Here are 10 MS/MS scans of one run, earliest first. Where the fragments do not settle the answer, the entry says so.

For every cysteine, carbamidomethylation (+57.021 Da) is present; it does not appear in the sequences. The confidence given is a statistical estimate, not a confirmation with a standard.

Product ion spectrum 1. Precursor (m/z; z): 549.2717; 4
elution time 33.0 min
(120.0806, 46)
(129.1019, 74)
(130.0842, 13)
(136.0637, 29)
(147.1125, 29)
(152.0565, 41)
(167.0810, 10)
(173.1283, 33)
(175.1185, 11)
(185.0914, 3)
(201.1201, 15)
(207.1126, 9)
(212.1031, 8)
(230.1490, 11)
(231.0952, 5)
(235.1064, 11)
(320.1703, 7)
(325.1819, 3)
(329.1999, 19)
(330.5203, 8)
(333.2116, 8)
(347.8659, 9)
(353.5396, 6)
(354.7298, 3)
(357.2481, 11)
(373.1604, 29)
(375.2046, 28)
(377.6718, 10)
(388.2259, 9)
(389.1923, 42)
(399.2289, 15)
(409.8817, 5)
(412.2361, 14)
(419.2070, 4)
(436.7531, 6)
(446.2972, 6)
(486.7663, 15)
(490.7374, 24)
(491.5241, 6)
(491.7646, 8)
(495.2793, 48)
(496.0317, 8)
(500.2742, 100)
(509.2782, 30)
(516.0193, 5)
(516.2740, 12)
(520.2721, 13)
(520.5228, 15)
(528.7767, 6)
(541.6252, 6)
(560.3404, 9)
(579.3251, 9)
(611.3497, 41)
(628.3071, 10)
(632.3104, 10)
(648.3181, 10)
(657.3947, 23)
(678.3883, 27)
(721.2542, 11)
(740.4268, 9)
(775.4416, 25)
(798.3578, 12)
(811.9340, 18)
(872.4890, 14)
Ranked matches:
* KTKPPRPDS[Phospho]PATT[Phospho]PNISVK - likely, 80%
* KTKPPRPDS[Phospho]PAT[Phospho]TPNISVK - unlikely, 20%
Measured neutral mass: 2193.058 Da
Peak annotations (top candidate): 147.1125 [y1]; 333.2116 [y3]; 446.2972 [y4]; 560.3404 [y5]; 657.3947 [y6]; 329.1999 [y6^2]; 230.1490 [b2]; 354.7298 [b6^2]; 628.3071 [b11^2]; 419.2070 [b11^3]; 129.1019 [y1-H2O]; 130.0842 [y1-NH3]; 740.4268 [y7-H3PO4]; 495.2793 [b9-H3PO4^2]; 579.3251 [b11-H3PO4^2]

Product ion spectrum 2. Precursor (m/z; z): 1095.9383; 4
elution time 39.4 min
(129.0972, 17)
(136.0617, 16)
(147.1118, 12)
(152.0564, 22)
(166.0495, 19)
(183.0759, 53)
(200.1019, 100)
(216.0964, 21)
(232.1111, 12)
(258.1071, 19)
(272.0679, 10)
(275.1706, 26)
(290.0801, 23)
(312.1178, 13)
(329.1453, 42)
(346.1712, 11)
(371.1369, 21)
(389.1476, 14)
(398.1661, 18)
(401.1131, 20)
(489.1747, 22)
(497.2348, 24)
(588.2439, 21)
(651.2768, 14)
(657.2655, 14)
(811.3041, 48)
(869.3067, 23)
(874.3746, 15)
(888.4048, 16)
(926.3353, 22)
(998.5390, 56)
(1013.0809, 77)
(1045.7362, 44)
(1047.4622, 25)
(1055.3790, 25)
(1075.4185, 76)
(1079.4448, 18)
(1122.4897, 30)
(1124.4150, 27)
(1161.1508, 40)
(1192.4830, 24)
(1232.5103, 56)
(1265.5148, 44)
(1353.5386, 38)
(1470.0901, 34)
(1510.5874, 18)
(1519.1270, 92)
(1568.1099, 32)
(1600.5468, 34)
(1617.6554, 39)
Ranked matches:
* AQECVSQASSPTPPHGYAHQPALMHSES[Phospho]MEEDCSCEGAK - possible, 55%
* AQECVSQASSPTPPHGYAHQPALMHS[Phospho]ESMEEDCSCEGAK - unlikely, 35%
Measured neutral mass: 4379.724 Da
Peak annotations (top candidate): 147.1118 [y1]; 275.1706 [y3]; 651.2768 [y6]; 811.3041 [y7]; 926.3353 [y8]; 1055.3790 [y9]; 1124.4150 [y19^2]; 1568.1099 [y27^2]; 1045.7362 [y27^3]; 200.1019 [b2]; 329.1453 [b3]; 489.1747 [b4]; 588.2439 [b5]; 874.3746 [b8]; 1600.5468 [y14-H3PO4]; 869.3067 [y15-H3PO4^2]; 1075.4185 [y19-H3PO4^2]; 1353.5386 [y24-H3PO4^2]; 1510.5874 [y26-H2O^2]; 1519.1270 [y27-H3PO4^2]; 183.0759 [b2-NH3]; 312.1178 [b3-NH3]; 657.2655 [b6-H2O]; 216.0964 [int(SQ)]; 258.1071 [int(QE)]; 272.0679 [int(EC-H2O)]; 290.0801 [int(EC)]; 371.1369 [int(ECV-H2O)]; 389.1476 [int(ECV)]

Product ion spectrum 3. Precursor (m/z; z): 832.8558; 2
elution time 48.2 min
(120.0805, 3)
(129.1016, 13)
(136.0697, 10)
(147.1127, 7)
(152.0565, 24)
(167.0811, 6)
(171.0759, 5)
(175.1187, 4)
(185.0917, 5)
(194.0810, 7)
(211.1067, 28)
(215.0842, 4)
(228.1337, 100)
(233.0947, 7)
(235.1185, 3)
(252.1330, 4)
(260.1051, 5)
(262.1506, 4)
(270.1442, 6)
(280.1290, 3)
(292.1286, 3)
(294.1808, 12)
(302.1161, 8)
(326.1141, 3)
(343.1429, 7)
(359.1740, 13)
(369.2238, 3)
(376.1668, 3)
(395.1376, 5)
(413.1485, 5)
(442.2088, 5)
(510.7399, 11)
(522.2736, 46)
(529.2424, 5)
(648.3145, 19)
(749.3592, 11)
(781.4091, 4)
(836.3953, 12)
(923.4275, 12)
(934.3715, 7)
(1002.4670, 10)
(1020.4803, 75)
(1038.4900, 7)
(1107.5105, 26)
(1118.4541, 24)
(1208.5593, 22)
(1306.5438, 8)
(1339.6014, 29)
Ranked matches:
* VQMTSPSSTGS[Phospho]PMFK - probable, 95%
Molecular formula: C67H110N17O26PS2
Calculated mass: 1663.6987 Da
Measured neutral mass: 1663.697 Da
Order not fixed by the main ion series: V1-Q2, T4-S5, P6-S7, S8-S11, P12-M13
Peak annotations: 147.1127 [y1]; 294.1808 [y2]; 522.2736 [y4]; 934.3715 [y8]; 1118.4541 [y10]; 1306.5438 [y12]; 228.1337 [b2]; 359.1740 [b3]; 129.1016 [y1-H2O]; 648.3145 [y6-H3PO4]; 749.3592 [y7-H3PO4]; 836.3953 [y8-H3PO4]; 923.4275 [y9-H3PO4]; 1020.4803 [y10-H3PO4]; 510.7399 [y10-H3PO4^2]; 1107.5105 [y11-H3PO4]; 1208.5593 [y12-H3PO4]; 1339.6014 [y13-H3PO4]; 211.1067 [b2-NH3]; 442.2088 [b4-H2O]; 529.2424 [b5-H2O]; 167.0811 [int(SP-H2O)]; 185.0917 [int(SP)]; 215.0842 [int(MT-H2O)]; 233.0947 [int(MT)]; 260.1051 [int(QM)]; 376.1668 [int(PMF)]; 120.0805 [imm. F]

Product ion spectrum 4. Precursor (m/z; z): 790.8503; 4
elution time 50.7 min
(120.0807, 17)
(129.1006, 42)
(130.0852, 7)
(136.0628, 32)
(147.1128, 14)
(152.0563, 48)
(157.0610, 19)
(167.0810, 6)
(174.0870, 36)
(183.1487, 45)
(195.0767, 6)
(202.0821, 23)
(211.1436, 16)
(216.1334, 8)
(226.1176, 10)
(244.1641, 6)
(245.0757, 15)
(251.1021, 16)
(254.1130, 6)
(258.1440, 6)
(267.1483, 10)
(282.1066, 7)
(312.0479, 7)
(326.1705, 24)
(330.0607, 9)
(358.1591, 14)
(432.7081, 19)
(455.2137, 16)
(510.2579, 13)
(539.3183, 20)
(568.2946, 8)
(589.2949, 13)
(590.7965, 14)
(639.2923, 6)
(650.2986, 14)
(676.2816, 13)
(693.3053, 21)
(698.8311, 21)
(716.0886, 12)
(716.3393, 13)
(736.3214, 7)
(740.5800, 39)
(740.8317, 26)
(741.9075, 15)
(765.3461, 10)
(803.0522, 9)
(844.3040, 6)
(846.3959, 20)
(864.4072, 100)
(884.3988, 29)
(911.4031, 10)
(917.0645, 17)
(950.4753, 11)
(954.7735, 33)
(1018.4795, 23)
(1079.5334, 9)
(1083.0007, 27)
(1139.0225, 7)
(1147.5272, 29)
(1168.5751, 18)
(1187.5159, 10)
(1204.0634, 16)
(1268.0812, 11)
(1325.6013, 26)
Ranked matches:
* NSPLDELEEGEIRS[Phospho]DSETSKPQESFEK - probable, 90%
* NSPLDELEEGEIRSDS[Phospho]ETSKPQESFEK - unlikely, 5%
Molecular formula: C128H203N34O57P
Calculated mass: 3159.3769 Da
Measured neutral mass: 3159.372 Da
Order not fixed by the main ion series: N1-S2, P3-L4, D5-D15, S16-E17, S19-K20, P21-Q22, S24-E26
Peak annotations (top candidate): 147.1128 [y1]; 510.2579 [y4]; 639.2923 [y5]; 864.4072 [y7]; 432.7081 [y7^2]; 1079.5334 [y9]; 590.7965 [y10^2]; 698.8311 [y12^2]; 917.0645 [y23^3]; 740.5800 [y25^4]; 202.0821 [b2]; 129.1006 [y1-H2O]; 130.0852 [y1-NH3]; 258.1440 [y2-H2O]; 846.3959 [y7-H2O]; 1018.4795 [y18-H3PO4^2]; 1083.0007 [y19-H3PO4^2]; 1147.5272 [y20-H3PO4^2]; 1187.5159 [y20-H2O^2]; 1204.0634 [y21-H3PO4^2]; 282.1066 [b3-NH3]; 174.0870 [a2]; 183.1487 [int(PL-CO)]; 211.1436 [int(PL)]; 216.1334 [int(SK)]; 226.1176 [int(PQ)]; 245.0757 [int(DE)]; 326.1705 [int(PLD)]; 358.1591 [int(LDE)]; 455.2137 [int(PLDE)]; 568.2946 [int(PLDEL)]; 120.0807 [imm. F]; 740.8317 [y25^4+i]

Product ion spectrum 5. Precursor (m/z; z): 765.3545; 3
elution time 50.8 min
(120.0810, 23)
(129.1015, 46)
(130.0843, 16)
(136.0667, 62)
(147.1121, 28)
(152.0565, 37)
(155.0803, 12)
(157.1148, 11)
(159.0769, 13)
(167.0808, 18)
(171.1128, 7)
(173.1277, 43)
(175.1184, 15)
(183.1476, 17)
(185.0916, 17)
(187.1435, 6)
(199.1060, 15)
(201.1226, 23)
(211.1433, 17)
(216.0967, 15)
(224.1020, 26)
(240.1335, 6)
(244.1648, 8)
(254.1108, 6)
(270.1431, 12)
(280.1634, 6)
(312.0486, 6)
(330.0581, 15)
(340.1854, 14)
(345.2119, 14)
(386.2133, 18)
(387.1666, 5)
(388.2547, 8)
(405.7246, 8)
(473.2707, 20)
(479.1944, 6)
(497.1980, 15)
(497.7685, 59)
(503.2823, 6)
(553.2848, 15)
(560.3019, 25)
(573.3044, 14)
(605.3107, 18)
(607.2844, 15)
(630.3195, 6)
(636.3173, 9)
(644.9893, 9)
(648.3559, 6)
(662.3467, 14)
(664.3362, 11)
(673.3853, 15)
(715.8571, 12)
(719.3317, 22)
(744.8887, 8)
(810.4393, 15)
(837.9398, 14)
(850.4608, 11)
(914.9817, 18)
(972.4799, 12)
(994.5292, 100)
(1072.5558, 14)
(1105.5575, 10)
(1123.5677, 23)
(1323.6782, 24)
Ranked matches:
* SGTTS[Phospho]ESGALSLEPSHIGDLQK - unlikely, 30%
* SGTT[Phospho]SESGALSLEPSHIGDLQK - unlikely, 20%
* SGT[Phospho]TSESGALSLEPSHIGDLQK - unlikely, 15%
* S[Phospho]GTTSESGALSLEPSHIGDLQK - unlikely, 10%
* other - unlikely, 25%
Measured neutral mass: 2293.042 Da
Peak annotations (top candidate): 147.1121 [y1]; 388.2547 [y3]; 503.2823 [y4]; 560.3019 [y5]; 673.3853 [y6]; 810.4393 [y7]; 405.7246 [y7^2]; 994.5292 [y9]; 497.7685 [y9^2]; 1123.5677 [y10]; 1323.6782 [y12]; 662.3467 [y12^2]; 129.1015 [y1-H2O]; 130.0843 [y1-NH3]; 1105.5575 [y10-H2O]; 553.2848 [y10-H2O^2]; 216.0967 [int(SGA)]; 340.1854 [int(LEP)]; 607.2844 [int(PSHIGD)]

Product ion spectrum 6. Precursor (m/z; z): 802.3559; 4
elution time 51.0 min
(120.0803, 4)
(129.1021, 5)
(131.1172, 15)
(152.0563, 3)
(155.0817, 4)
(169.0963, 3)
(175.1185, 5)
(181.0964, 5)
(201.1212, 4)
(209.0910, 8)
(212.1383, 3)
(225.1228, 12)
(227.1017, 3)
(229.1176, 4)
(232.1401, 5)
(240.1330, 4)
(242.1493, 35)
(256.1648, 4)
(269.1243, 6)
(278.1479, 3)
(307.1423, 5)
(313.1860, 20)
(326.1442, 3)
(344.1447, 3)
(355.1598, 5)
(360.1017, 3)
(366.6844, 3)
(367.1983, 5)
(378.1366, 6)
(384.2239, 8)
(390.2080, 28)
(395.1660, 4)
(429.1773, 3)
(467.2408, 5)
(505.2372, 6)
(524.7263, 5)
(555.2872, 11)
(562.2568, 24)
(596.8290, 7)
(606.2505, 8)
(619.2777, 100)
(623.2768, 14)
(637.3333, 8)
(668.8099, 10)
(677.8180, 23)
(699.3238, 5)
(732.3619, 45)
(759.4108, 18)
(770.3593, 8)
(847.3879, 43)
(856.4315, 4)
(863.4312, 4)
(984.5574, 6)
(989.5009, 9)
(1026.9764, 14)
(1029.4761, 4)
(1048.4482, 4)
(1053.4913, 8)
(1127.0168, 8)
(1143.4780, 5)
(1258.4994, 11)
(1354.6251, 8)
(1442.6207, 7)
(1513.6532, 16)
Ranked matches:
* LQAALDDEEAGGRPAMEPGNGS[Phospho]LDLGGDSAGR - probable, 90%
Molecular formula: C126H205N40O54PS
Calculated mass: 3205.3983 Da
Measured neutral mass: 3205.394 Da
Order not fixed by the main ion series: L1-Q2, L5-L23, S29-A30
Peak annotations: 175.1185 [y1]; 232.1401 [y2]; 390.2080 [y4]; 505.2372 [y5]; 562.2568 [y6]; 619.2777 [y7]; 732.3619 [y8]; 366.6844 [y8^2]; 847.3879 [y9]; 242.1493 [b2]; 313.1860 [b3]; 384.2239 [b4]; 1354.6251 [y15-H3PO4]; 677.8180 [y15-H3PO4^2]; 1026.9764 [y22-H3PO4^2]; 1127.0168 [y24-H3PO4^2]; 225.1228 [b2-NH3]; 367.1983 [b4-NH3]; 155.0817 [int(PG)]; 169.0963 [int(PA)]; 201.1212 [int(LD-CO)]; 209.0910 [int(EP-H2O)]; 227.1017 [int(EP)]; 229.1176 [int(LD)]; 256.1648 [int(AAL)]; 269.1243 [int(PGN)]; 326.1442 [int(PGNG)]; 344.1447 [int(LDD)]; 360.1017 [int(DDE)]; 429.1773 [int(PAME)]

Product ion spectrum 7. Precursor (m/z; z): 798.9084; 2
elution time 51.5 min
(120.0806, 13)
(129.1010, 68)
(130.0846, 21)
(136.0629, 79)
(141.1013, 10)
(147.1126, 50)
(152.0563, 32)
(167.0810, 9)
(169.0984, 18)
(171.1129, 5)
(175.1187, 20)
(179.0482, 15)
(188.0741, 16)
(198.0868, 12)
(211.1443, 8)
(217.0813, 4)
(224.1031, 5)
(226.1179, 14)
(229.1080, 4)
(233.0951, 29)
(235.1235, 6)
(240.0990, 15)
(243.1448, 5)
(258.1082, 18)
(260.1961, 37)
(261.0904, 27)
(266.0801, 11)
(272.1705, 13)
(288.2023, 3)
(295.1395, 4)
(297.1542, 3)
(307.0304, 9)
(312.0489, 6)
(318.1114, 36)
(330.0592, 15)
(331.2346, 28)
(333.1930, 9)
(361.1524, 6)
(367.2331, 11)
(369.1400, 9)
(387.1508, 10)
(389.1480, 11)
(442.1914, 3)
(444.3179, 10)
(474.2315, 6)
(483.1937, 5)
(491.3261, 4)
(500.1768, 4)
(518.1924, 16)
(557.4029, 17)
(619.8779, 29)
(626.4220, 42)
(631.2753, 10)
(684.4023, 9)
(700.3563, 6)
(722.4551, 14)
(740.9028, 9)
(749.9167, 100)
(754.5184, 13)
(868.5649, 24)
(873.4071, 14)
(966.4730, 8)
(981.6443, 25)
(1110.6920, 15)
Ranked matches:
* MEGAEINKS[Phospho]LLALK - confident, 99%
Molecular formula: C66H118N17O24PS
Calculated mass: 1595.7994 Da
Measured neutral mass: 1595.802 Da
Order not fixed by the main ion series: M1-E2, N7-K8
Peak annotations: 147.1126 [y1]; 260.1961 [y2]; 331.2346 [y3]; 444.3179 [y4]; 557.4029 [y5]; 261.0904 [b2]; 318.1114 [b3]; 389.1480 [b4]; 518.1924 [b5]; 631.2753 [b6]; 873.4071 [b8]; 129.1010 [y1-H2O]; 130.0846 [y1-NH3]; 626.4220 [y6-H3PO4]; 754.5184 [y7-H3PO4]; 868.5649 [y8-H3PO4]; 981.6443 [y9-H3PO4]; 491.3261 [y9-H3PO4^2]; 1110.6920 [y10-H3PO4]; 619.8779 [y12-H3PO4^2]; 684.4023 [y13-H3PO4^2]; 500.1768 [b5-H2O]; 233.0951 [a2]; 361.1524 [a4]; 749.9167 [precursor-H3PO4^2]; 240.0990 [int(EGA-H2O)]; 243.1448 [int(NK)]; 258.1082 [int(EGA)]; 387.1508 [int(EGAE)]

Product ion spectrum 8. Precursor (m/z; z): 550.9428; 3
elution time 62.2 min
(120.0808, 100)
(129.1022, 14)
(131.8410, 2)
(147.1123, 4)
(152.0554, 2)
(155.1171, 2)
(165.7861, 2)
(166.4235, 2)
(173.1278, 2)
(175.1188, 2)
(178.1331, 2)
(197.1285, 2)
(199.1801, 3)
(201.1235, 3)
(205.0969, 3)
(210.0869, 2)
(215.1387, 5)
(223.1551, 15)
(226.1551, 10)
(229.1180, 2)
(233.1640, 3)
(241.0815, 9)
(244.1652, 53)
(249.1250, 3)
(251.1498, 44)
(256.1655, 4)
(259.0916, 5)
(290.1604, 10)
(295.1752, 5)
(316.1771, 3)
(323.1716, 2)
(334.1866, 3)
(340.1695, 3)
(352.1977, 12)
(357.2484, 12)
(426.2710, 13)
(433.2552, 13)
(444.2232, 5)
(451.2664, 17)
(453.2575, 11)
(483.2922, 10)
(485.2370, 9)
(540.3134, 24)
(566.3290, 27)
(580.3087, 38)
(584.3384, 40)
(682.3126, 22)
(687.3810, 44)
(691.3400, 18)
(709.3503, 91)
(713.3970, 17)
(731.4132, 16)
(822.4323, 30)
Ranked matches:
* HLTVEELFGTS[Phospho]LPK - probable, 90%
* HLTVEELFGT[Phospho]SLPK - unlikely, 10%
Molecular formula: C72H116N17O25P
Calculated mass: 1649.8066 Da
Measured neutral mass: 1649.807 Da
Order not fixed by the main ion series: H1-L2, G9-S11
Peak annotations (top candidate): 147.1123 [y1]; 244.1652 [y2]; 357.2484 [y3]; 682.3126 [y6]; 251.1498 [b2]; 352.1977 [b3]; 451.2664 [b4]; 580.3087 [b5]; 709.3503 [b6]; 822.4323 [b7]; 129.1022 [y1-H2O]; 226.1551 [y2-H2O]; 426.2710 [y4-H3PO4]; 584.3384 [y6-H3PO4]; 731.4132 [y7-H3PO4]; 334.1866 [b3-H2O]; 433.2552 [b4-H2O]; 691.3400 [b6-H2O]; 223.1551 [a2]; 173.1278 [int(TV-CO)]; 197.1285 [int(LT-H2O)]; 201.1235 [int(TV)]; 205.0969 [int(FG)]; 215.1387 [int(LT)]; 229.1180 [int(VE)]; 241.0815 [int(EE-H2O)]; 259.0916 [int(EE)]; 120.0808 [imm. F]

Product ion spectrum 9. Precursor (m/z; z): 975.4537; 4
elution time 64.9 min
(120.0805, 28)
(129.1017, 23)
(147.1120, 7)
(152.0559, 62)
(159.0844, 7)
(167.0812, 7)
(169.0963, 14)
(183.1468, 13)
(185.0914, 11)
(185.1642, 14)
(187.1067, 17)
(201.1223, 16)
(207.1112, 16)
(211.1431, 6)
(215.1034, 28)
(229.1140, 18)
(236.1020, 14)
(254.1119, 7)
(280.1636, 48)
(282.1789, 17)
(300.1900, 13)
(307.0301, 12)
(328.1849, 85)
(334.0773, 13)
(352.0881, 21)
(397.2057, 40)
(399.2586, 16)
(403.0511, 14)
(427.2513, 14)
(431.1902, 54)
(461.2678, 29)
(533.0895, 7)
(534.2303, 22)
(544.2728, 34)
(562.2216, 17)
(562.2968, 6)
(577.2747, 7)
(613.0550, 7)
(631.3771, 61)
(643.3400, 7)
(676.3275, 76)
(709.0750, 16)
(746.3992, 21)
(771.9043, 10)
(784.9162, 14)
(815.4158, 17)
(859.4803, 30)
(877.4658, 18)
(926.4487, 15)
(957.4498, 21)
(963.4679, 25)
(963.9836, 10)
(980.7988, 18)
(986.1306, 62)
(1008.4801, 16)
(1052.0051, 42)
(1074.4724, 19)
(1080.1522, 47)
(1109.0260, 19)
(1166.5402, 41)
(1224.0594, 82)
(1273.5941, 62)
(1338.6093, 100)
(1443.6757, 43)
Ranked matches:
* VDLVSFPSS[Phospho]PIMVDNDSSGTSDKDHSEILDGISNIK - likely, 65%
* VDLVSFPS[Phospho]SPIMVDNDSSGTSDKDHSEILDGISNIK - unlikely, 15%
* VDLVS[Phospho]FPSSPIMVDNDSSGTSDKDHSEILDGISNIK - unlikely, 10%
Measured neutral mass: 3897.786 Da
Peak annotations (top candidate): 147.1120 [y1]; 461.2678 [y4]; 631.3771 [y6]; 746.3992 [y7]; 859.4803 [y8]; 784.9162 [y14^2]; 1008.4801 [y19^2]; 1052.0051 [y20^2]; 1166.5402 [y22^2]; 1224.0594 [y23^2]; 1273.5941 [y24^2]; 1080.1522 [y30^3]; 215.1034 [b2]; 328.1849 [b3]; 427.2513 [b4]; 129.1017 [y1-H2O]; 643.3400 [b6-H2O]; 187.1067 [a2]; 300.1900 [a3]; 399.2586 [a4]; 334.0773 [int(PSS[Phospho]-H2O)]; 352.0881 [int(PSS[Phospho])]; 562.2216 [int(PSS[Phospho]PI)]; 120.0805 [imm. F]

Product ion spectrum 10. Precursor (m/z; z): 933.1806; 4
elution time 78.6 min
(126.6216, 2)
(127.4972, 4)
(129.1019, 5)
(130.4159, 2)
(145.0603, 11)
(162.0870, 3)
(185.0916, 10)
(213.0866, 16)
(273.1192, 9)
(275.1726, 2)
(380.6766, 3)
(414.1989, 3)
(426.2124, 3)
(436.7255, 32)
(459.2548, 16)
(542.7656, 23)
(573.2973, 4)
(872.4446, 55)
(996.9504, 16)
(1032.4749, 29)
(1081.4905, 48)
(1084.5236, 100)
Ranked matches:
* KYTLENKEEGSLS[Phospho]DTEADAVSGQLPDPTTNPSAGK - unlikely, 20%
* KYTLENKEEGS[Phospho]LSDTEADAVSGQLPDPTTNPSAGK - unlikely, 20%
* KYT[Phospho]LENKEEGSLSDTEADAVSGQLPDPTTNPSAGK - unlikely, 10%
* KYTLENKEEGSLSDT[Phospho]EADAVSGQLPDPTTNPSAGK - unlikely, 10%
* other - possible, 40%
Measured neutral mass: 3728.693 Da
Peak annotations (top candidate): 275.1726 [y3]; 459.2548 [y5]; 573.2973 [y6]; 872.4446 [y9]; 436.7255 [y9^2]; 1084.5236 [y11]; 542.7656 [y11^2]; 129.1019 [y1-H2O]; 996.9504 [b18-H3PO4^2]; 145.0603 [int(GS)]; 185.0916 [int(PS)]; 213.0866 [int(PD)]; 273.1192 [int(SGQ)]; 414.1989 [int(PTTN)]

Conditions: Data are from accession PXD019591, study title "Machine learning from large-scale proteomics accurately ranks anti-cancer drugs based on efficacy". The specimen is from Homo sapiens. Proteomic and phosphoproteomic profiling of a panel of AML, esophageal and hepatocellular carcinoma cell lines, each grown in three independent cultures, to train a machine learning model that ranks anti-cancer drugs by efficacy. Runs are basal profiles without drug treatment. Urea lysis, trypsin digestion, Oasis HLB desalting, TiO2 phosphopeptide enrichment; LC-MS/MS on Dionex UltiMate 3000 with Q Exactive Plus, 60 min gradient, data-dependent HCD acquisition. The digest was prepared with trypsin. Spectra from Q Exactive Plus.